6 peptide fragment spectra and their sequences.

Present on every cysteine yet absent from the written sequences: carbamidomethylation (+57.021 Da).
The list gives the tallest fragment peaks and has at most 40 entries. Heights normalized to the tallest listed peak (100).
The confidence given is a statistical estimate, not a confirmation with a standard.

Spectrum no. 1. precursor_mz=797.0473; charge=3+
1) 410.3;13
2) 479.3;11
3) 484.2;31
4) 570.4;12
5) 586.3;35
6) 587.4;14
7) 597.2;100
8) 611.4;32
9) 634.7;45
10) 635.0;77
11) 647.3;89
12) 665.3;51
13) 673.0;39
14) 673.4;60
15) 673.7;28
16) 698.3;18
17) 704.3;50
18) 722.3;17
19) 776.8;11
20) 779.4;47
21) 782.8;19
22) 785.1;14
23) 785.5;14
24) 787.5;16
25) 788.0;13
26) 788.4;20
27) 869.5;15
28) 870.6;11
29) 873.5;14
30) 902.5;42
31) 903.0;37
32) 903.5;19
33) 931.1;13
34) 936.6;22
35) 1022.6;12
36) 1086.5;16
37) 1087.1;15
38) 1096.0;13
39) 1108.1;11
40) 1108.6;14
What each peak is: 586.3 = y_5, 873.5 = y_8, 635.0 = y_16 3+, 673.4 = y_17 3+, 787.5 = b_14 2+, 902.5 = b_16 2+, 931.1 = b_17 2+, 1108.1 = b_20 2+, 698.3 = y_6-NH3, 587.4 = y_5 iso1
Call: VTGDDWSRNERVTGTEGPWAR
Probability correct: 0.90
Mods: none
Monoisotopic mass: 2388.1207 Da
Bonds covered: 7 of 20

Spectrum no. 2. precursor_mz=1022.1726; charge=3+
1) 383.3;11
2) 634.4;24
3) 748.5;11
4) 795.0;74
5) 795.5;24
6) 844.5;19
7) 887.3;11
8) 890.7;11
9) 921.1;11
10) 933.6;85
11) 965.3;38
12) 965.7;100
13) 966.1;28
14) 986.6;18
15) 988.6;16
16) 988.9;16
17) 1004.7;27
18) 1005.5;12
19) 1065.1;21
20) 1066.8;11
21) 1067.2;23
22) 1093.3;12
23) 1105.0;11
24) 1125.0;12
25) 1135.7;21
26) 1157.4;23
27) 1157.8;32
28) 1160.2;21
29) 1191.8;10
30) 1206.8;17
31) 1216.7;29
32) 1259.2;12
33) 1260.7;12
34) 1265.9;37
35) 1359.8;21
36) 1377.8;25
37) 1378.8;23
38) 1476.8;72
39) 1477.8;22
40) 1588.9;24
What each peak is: 634.4 = y_6, 933.6 = y_8, 1004.7 = y_9, 1135.7 = y_10, 1206.8 = y_11, 1588.9 = y_15, 795.0 = y_15 2+, 844.5 = y_16 2+, 890.7 = b_9, 1191.8 = b_12, 1377.8 = b_14, 1476.8 = b_15, 965.7 = b_20 2+, 1066.8 = b_22 2+, 1265.9 = b_25 2+, 1260.7 = b_13-H2O, 1359.8 = b_14-H2O, 921.1 = b_19-H2O 2+, 1005.5 = y_9 iso1, 1378.8 = b_14 iso1, 1477.8 = b_15 iso1
Call: SGFLSGPMLSVDSVVPVGEAMAWLVDSADK
Probability correct: 0.90
Mods: none
Monoisotopic mass: 3063.4933 Da
Bonds covered: 10 of 29

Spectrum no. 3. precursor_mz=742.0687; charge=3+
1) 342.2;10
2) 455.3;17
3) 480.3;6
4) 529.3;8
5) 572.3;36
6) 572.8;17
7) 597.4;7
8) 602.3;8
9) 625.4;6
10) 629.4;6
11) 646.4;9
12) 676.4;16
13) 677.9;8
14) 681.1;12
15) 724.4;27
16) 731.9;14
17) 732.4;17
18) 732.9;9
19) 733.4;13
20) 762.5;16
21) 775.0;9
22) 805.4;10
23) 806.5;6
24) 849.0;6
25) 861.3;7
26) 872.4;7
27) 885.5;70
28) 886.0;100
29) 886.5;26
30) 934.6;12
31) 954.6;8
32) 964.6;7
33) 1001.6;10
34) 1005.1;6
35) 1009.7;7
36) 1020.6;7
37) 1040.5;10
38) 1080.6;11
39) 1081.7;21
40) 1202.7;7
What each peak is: 529.3 = y_5, 676.4 = y_6, 805.4 = y_7, 572.3 = y_10 2+, 731.9 = y_13 2+, 885.5 = y_16 2+, 342.2 = b_3, 455.3 = b_4, 762.5 = b_7, 934.6 = b_9, 1081.7 = b_10, 775.0 = b_14 2+, 806.5 = y_7 iso1
Call: VLELPPLGDFPLQEFPVGEK
Probability correct: 0.90
Mods: none
Monoisotopic mass: 2223.1827 Da
Bonds covered: 8 of 19

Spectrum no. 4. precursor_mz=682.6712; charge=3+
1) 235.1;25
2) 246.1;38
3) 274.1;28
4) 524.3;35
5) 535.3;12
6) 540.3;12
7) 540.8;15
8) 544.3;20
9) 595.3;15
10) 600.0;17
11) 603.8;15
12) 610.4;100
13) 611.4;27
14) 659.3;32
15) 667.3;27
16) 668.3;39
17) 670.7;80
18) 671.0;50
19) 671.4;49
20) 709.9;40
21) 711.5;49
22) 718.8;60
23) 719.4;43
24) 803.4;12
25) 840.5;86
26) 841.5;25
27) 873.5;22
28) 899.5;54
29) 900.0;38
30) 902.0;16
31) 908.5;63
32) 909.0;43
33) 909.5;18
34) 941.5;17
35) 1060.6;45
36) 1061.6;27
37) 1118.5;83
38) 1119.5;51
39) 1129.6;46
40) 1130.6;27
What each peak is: 610.4 = y_6, 711.5 = y_7, 840.5 = y_8, 941.5 = y_9, 908.5 = y_18 2+, 603.8 = b_12 2+, 668.3 = b_13 2+, 718.8 = b_14 2+, 902.0 = b_18 2+, 544.3 = b_11-H2O 2+, 274.1 = a_3, 595.3 = b_12-NH3 2+ or b_12-H2O 2+, 611.4 = y_6 iso1, 841.5 = y_8 iso1
Call: TEATDARTTSATETPAPTPK
Probability correct: 0.90
Mods: none
Monoisotopic mass: 2044.9913 Da
Bonds covered: 6 of 19

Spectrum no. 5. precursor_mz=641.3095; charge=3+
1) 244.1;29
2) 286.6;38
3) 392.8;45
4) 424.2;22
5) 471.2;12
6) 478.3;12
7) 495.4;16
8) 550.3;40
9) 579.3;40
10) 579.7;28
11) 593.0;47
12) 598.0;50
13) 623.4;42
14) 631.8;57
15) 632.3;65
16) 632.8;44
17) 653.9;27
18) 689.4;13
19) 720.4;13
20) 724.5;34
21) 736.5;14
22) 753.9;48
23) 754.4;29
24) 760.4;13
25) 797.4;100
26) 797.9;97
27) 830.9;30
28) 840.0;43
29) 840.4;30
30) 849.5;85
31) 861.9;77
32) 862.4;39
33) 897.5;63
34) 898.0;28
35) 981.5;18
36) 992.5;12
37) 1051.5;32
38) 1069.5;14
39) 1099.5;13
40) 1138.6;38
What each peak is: 244.1 = y_2, 689.4 = y_6, 760.4 = y_7, 653.9 = y_13 2+, 753.9 = y_15 2+, 797.4 = y_16 2+, 861.9 = y_17 2+, 897.5 = y_18 2+, 840.0 = b_18 2+
Call: GAAESEAAGIYAAASDKDPK
Probability correct: 0.90
Mods: none
Monoisotopic mass: 1920.9065 Da
Bonds covered: 8 of 19

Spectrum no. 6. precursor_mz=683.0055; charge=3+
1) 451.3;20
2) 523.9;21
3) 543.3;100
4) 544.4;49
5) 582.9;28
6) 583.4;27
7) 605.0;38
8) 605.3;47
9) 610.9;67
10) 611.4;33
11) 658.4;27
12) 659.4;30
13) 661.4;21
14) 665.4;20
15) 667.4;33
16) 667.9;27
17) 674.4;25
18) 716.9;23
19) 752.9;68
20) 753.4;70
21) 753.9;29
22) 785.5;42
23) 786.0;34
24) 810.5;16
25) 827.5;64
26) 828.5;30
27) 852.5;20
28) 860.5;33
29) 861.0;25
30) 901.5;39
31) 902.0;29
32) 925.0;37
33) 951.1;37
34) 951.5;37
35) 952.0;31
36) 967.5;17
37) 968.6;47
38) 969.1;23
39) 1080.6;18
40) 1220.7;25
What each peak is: 543.3 = y_5, 658.4 = y_6, 852.5 = y_8, 967.5 = y_9, 1220.7 = y_12, 610.9 = y_12 2+, 667.4 = y_13 2+, 716.9 = y_14 2+, 785.5 = y_15 2+, 605.3 = y_17 3+, 827.5 = b_7, 1080.6 = b_10, 752.9 = b_14 2+, 901.5 = b_17 2+, 951.1 = b_18 2+, 544.4 = y_5 iso1, 828.5 = b_7 iso1
Call: AYGWHVIPGVDGHDPEAVK
Probability correct: 0.99
Mods: none
Monoisotopic mass: 2045.9959 Da
Bonds covered: 11 of 18

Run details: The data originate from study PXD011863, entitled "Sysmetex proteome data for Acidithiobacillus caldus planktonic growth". The sample was prepared from Acidithiobacillus caldus. Enzymatic digestion was performed using trypsin. Instrument | LTQ Orbitrap Elite. Expect fragment mass errors of up to 0.5 m/z.